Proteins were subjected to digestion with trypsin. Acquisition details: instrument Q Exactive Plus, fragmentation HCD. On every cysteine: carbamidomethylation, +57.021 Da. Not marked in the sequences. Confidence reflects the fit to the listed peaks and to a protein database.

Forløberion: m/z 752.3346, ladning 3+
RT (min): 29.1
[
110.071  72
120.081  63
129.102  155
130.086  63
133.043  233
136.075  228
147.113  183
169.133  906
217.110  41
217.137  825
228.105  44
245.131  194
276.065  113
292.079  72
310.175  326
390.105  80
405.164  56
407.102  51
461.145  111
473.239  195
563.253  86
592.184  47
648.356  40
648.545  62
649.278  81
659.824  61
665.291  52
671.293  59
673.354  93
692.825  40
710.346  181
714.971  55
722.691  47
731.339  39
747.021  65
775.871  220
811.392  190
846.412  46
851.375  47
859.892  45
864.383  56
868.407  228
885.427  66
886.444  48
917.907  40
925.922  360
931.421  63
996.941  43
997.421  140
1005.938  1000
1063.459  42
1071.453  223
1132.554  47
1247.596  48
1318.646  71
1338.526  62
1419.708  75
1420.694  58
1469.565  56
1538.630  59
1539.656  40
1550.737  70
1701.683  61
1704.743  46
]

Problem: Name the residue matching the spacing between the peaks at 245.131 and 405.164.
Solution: They sit 160.033 apart, and that matches cysteine (C) with carbamidomethylation (residue mass 160.031).

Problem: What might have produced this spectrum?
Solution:
- LMCDNAMTYNRPDTVYYK 99%

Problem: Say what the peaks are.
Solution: 147.113 is y(1)+ | 310.175 is y(2)+ | 473.239 is y(3)+ | 673.354 is y(5)+ | 885.427 is y(7)+ | 1318.646 is y(10)+ | 659.824 is y(10)++ | 710.346 is y(11)++ | 1550.737 is y(12)+ | 775.871 is y(12)++ | 811.392 is y(13)++ | 868.407 is y(14)++ | 925.922 is y(15)++ | 1005.938 is y(16)++ | 1071.453 is y(17)++ | 245.131 is b(2)+ | 405.164 is b(3)+ | 129.102 is y(1)-H2O+ | 130.086 is y(1)-NH3+ | 859.892 is y(14)-NH3++ | 996.941 is y(16)-H2O++ | 997.421 is y(16)-NH3++ | 217.137 is a(2)+ | 276.065 is int CD | 292.079 is int MC | 390.105 is int CDN | 407.102 is int MCD | 461.145 is int CDNA | 133.043 is imm C(cam) | 136.075 is imm Y